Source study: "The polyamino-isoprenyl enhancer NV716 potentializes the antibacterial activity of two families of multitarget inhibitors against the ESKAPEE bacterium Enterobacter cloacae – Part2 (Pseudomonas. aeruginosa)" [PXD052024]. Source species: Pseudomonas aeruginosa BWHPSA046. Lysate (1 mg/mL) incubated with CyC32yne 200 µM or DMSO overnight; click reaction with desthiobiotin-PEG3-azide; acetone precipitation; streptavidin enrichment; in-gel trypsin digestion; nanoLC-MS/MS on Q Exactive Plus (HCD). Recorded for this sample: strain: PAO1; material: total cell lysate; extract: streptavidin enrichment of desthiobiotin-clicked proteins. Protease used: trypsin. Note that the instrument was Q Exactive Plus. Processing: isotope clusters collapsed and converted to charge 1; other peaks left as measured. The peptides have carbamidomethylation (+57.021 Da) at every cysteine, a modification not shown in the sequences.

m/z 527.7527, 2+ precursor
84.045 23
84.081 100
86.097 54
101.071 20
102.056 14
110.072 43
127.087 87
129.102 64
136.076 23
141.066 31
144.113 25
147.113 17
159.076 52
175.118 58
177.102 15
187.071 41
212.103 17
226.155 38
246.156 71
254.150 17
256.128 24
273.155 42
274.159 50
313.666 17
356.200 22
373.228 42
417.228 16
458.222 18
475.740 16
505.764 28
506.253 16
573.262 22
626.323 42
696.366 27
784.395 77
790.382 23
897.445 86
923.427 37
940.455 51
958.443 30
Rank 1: GGPM[Oxidation]SFGK[Carbamyl]SK
Confidence in the match: outside chance, 35%
Identified fragments:
imm(K-17): 84.08
y(1)-18: 129.10
y(8): 940.46
y(8)-17: 923.43
y(6): 696.37
b(3): 212.10
y(1): 147.11